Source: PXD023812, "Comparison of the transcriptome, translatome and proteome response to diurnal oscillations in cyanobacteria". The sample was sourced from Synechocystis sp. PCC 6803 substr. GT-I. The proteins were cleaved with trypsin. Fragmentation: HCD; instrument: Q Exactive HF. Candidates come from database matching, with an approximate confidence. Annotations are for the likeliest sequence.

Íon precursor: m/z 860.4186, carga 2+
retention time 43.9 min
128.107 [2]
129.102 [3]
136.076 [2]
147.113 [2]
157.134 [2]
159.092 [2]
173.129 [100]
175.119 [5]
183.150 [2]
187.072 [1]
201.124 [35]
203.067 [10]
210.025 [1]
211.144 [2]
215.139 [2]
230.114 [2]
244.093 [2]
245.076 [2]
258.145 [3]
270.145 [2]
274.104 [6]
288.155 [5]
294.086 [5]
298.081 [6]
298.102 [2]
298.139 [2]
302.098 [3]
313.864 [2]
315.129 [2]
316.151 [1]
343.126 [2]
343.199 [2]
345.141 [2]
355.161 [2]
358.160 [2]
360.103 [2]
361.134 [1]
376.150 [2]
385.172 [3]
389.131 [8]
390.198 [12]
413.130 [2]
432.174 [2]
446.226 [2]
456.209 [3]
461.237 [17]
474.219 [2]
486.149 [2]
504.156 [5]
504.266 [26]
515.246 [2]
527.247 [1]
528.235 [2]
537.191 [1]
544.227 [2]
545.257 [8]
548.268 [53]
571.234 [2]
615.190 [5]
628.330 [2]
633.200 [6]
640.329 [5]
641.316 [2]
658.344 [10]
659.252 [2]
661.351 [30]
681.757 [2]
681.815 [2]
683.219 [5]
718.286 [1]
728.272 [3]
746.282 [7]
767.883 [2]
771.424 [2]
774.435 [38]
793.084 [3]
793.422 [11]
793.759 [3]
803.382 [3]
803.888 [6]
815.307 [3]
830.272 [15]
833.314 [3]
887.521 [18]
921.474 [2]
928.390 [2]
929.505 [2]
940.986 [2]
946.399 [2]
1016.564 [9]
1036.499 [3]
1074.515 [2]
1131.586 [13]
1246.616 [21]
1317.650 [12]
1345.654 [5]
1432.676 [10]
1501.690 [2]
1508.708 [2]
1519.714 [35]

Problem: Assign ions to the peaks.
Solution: {"129.102": "y(1)-H2O", "147.113": "y(1)", "173.129": "a(2)", "187.072": "internal-DA", "201.124": "b(2)", "203.067": "internal-SD", "244.093": "internal-NE", "245.076": "internal-DE", "258.145": "y(2)-H2O", "270.145": "b(3)-H2O", "274.104": "internal-SDA", "288.155": "b(3)", "298.139": "internal-ISD-H2O", "302.098": "internal-DAD", "315.129": "internal-ANE", "316.151": "internal-ISD", "358.160": "internal-DEI", "360.103": "internal-DDE", "385.172": "b(4)-H2O", "389.131": "internal-SDAD", "390.198": "y(3)", "446.226": "a(5)", "456.209": "b(5)-H2O", "461.237": "y(4)", "474.219": "b(5)", "548.268": "y(5)", "571.234": "b(6)-H2O", "661.351": "y(6)", "774.435": "y(7)", "815.307": "b(8)-H2O", "833.314": "b(8)", "887.521": "y(8)", "928.390": "b(9)-H2O", "946.399": "b(9)", "1016.564": "y(9)", "1131.586": "y(10)", "1246.616": "y(11)", "1317.650": "y(12)", "1432.676": "y(13)", "1501.690": "y(14)-H2O", "1519.714": "y(14)"}

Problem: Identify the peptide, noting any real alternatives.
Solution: SISDADDEILLSANEK [near certain]

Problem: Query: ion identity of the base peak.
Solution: The annotation at m/z 173.129 is a(2), which stands for the first 2 residues (SI), charge 1+, minus CO.

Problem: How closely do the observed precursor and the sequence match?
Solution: Expected m/z 860.4178; deviation +0.9 ppm.

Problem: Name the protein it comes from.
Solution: Bicarbonate transporter BicA (bicA, Q55415), residues 417 to 432.